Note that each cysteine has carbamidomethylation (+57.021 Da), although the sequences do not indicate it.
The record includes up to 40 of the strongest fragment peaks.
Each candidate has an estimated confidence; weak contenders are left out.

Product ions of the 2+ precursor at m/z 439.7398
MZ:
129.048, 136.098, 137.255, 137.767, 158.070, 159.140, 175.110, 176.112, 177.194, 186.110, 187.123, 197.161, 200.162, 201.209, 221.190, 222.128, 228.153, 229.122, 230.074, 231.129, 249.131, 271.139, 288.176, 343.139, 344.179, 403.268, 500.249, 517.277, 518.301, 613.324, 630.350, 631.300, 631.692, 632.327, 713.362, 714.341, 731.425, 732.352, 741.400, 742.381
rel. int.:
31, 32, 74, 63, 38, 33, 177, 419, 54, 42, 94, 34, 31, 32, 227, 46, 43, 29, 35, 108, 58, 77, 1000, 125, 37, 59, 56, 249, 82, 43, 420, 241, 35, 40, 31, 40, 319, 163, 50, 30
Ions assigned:
- y(4), 517.277
- y(5), 630.350
- y(6), 731.425
- b(2), 249.131
- y(4)-NH3, 500.249
- y(5)-NH3, 613.324
Possible sequences:
1) FTLNDIR [0.99]
Modifications: none
Molecular formula: C39H63N11O12
Monoisotopic mass: 877.4658 Da
Error: -0.8 ppm
Intensity explained: 24%
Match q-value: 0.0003
From protein: Type III effector Hrp-dependent outers (Tery_1764, Q114Q0)
Residues: 181-187
Measured neutral mass: 877.465 Da
Stretches of unproven order: N4-R7

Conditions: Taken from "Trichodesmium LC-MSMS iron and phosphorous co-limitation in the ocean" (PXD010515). Taxon: Trichodesmium erythraeum IMS101. Recorded for this sample: strain: IMS101. Protease: trypsin. Instrument | Orbitrap Fusion.